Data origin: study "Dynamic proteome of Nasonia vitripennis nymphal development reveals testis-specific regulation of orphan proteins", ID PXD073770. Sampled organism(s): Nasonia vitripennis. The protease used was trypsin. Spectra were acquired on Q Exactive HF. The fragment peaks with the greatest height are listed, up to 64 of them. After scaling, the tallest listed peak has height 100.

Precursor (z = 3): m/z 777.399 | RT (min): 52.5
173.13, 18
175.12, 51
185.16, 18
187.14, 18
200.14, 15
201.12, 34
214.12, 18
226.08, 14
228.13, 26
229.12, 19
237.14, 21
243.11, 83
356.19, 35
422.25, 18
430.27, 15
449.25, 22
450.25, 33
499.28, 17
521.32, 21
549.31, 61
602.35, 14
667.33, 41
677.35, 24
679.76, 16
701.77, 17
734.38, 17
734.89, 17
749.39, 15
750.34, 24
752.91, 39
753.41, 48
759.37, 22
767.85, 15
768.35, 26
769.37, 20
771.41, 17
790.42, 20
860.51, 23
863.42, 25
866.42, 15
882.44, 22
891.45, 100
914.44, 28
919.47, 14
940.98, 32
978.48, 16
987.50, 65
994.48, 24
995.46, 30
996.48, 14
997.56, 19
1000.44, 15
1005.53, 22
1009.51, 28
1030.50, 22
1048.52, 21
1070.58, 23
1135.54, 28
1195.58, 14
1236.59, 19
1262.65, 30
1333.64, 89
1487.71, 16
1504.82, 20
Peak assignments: {"y1 +R": 175.12, "y6": 677.35, "y7 +L": 790.42, "y8 +E": 919.47, "y9 +E": 1048.52, "y10 +S": 1135.54, "y11 +T": 1236.59, "y12 +P": 1333.64, "y12^2": 667.33, "y16^2": 891.45, "y17^2 +V": 940.98, "y18^2 +H": 1009.51, "b4": 450.25, "b5 +V": 549.31, "b8 +PTL": 860.51, "b9 +H": 997.56, "b9^2": 499.28, "y9-H2O": 1030.50, "y16-H2O^2": 882.44, "a4": 422.25, "a5": 521.32, "prec-H2O^3": 771.41, "int PTLH": 449.25}
Interpretation: LAQHVPTLHPTSEELSIGNMR, confident
Modifications: none
Elemental formula: C100H164N30O32S
Intensity explained: 43%
Bonds covered: 12 of 20
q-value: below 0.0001
Protein: small monomeric GTPase (100119718, K7IWW9)
Organism: Nasonia vitripennis
Neutral mass: 2329.175 Da
Order not shown by the fragments: L1-Q3, P6-L8, S16-M20